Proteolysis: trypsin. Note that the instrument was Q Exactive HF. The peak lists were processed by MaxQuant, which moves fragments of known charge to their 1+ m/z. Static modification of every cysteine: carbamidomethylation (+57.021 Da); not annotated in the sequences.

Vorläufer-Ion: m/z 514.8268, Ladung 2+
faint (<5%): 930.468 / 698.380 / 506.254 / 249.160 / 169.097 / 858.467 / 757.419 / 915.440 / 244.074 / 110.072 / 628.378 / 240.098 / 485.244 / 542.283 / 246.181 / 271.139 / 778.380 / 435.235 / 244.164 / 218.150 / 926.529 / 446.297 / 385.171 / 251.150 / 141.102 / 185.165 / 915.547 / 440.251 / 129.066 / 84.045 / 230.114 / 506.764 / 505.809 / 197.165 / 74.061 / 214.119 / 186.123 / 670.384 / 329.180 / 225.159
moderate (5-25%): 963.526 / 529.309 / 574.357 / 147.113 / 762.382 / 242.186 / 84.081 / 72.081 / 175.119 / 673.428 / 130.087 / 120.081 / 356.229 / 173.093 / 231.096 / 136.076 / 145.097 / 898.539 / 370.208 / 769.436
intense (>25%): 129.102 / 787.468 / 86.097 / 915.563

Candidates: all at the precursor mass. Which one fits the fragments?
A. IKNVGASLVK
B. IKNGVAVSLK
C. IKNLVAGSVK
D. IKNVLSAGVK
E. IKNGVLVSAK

A: IKNVGASLVK. b and y ion matches: 10 for A, 7 for B, 7 for C, 8 for D and 7 for E.

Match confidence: confident
Peak identities:
- y1 +K, 147.113
- y2 +V, 246.181
- y4 +SL, 446.297
- y6 +GA, 574.357
- y7 +V, 673.428
- y8 +N, 787.468
- y9 +K, 915.563
- b2 +IK, 242.186
- b3 +N, 356.229
- b7, 670.384
- y1-H2O, 129.102
- y1-NH3, 130.087
- y9-NH3, 898.539
- b2-NH3, 225.159
- internal GA, 129.066
- internal NV-CO, 186.123
- internal NV, 214.119
- internal NVG, 271.139
- internal GASL, 329.180
- Imm-V, 72.081
- Imm-K-NH3, 84.081
- Imm-L/I, 86.097